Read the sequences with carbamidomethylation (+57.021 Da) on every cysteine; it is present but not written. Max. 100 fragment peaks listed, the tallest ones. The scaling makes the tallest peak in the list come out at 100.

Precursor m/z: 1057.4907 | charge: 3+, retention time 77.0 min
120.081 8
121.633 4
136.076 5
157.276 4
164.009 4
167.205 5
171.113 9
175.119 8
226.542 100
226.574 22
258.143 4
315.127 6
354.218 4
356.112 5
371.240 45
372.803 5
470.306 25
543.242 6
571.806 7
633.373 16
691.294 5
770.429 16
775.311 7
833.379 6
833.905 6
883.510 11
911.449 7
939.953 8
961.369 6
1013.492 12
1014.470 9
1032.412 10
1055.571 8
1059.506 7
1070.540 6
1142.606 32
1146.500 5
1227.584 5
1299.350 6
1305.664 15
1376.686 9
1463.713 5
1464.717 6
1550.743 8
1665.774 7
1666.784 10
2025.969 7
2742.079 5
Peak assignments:
ion	m/z
y3	371.240
y10	1142.606
y4	470.306
y6	770.429
y5	633.373
y11	1305.664
y19++	1013.492
y7	883.510
b11	1032.412
y15 iso1	1666.784
y12	1376.686
b2	171.113
y1	175.119
immonium F	120.081
y14	1550.743
y18++	939.953
y9	1055.571
y19	2025.969
y17++	911.449
y15	1665.774
b8	775.311
y10++	571.806
b10	961.369
y13 iso1	1464.717
y13	1463.713
immonium Y	136.076
b3	258.143
y3-NH3	354.218
Peptide candidates:
1. LGSSEEDGGEAIFGGVDSSAYSGDIHYVPVR (99%)
Modifications: none; Chemical formula: C137H204N36O51; Bond coverage: 21 of 30; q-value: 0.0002; Protein match: Peptidase A1 domain-containing protein (FOMPIDRAFT_1022337, S8EKF6); Measured neutral mass: 3169.450 Da; Order not fixed by the main ion series: L1-G2, S4-G8, G9-E10, G15-V16, G23-D24, P29-V30

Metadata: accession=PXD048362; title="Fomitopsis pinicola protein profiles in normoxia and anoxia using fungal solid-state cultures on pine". The sample originates from Fomitopsis pinicola. The enzyme used for digestion was trypsin. Measurements were performed with Orbitrap Exploris 480 as the instrument.